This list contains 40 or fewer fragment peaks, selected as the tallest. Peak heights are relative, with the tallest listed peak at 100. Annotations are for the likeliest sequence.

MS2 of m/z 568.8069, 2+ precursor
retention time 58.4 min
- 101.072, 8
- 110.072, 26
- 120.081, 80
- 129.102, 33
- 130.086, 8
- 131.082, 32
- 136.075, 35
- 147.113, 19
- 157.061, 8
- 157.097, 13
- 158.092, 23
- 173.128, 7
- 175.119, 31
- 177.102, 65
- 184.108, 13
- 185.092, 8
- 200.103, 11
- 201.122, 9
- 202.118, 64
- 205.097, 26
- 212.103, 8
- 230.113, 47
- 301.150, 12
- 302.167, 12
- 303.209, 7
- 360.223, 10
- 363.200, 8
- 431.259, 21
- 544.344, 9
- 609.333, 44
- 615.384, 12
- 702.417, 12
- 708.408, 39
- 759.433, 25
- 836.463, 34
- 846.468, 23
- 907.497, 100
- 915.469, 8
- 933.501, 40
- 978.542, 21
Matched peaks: y1 +R at 175.119, y3 +ST at 363.200, y5 +FV at 609.333, y6 +V at 708.408, y7 +Q at 836.463, y8 +A at 907.497, y9 +A at 978.542, b2 +[+57.0215]-TA at 230.113, b3 +A at 301.150, y1-NH3 at 158.092, b2-H2O at 212.103, a1 at 131.082, a2 at 202.118, AQ internal at 200.103, imm. Q at 101.072, imm. F at 120.081
Proposed sequence: [+57.0215]-TAAQVFVSTR
Probability correct: 0.70
Close rivals: -
Neutral mass: 1135.599 Da

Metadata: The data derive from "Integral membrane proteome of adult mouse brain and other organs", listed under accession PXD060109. The sample material stems from Mus musculus. The digest was prepared with trypsin.